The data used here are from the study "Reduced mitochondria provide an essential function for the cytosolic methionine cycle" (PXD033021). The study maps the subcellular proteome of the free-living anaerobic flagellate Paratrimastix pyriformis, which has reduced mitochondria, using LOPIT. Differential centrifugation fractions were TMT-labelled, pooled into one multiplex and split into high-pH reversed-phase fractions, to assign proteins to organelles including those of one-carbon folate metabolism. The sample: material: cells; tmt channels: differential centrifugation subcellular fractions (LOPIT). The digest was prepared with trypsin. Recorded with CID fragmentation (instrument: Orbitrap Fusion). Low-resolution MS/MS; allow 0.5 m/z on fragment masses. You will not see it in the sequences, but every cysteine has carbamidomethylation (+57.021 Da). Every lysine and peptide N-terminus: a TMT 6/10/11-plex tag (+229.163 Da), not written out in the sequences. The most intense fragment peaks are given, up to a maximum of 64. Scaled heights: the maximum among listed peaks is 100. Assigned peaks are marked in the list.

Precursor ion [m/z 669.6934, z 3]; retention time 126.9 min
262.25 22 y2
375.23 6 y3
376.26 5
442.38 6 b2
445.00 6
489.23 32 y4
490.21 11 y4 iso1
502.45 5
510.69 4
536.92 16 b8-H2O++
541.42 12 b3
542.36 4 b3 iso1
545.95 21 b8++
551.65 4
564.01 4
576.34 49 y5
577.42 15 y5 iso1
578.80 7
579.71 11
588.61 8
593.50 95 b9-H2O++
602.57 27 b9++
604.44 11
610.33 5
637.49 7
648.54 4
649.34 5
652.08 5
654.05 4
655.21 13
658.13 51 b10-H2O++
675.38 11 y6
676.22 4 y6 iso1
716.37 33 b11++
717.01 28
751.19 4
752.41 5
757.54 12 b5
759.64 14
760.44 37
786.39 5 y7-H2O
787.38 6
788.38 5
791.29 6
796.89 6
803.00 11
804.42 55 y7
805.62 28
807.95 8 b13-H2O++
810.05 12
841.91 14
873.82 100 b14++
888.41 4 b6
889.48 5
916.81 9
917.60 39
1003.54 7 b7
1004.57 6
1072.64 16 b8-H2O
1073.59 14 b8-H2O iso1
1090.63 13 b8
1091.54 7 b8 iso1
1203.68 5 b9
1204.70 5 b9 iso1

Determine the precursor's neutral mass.
Applying (m/z − 1.00728) × 3 yields 2006.058 Da.

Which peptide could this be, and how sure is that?
IVVTDMDSIEVSNLSR
Estimated probability: 99%

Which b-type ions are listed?
b2, b3, b5, b6, b7, b8, b9, b11 and b14.

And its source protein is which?
Ubiquitin-activating enzyme E1 1 (PAPYR_7259, A0ABQ8UDI7), residues 555 to 570.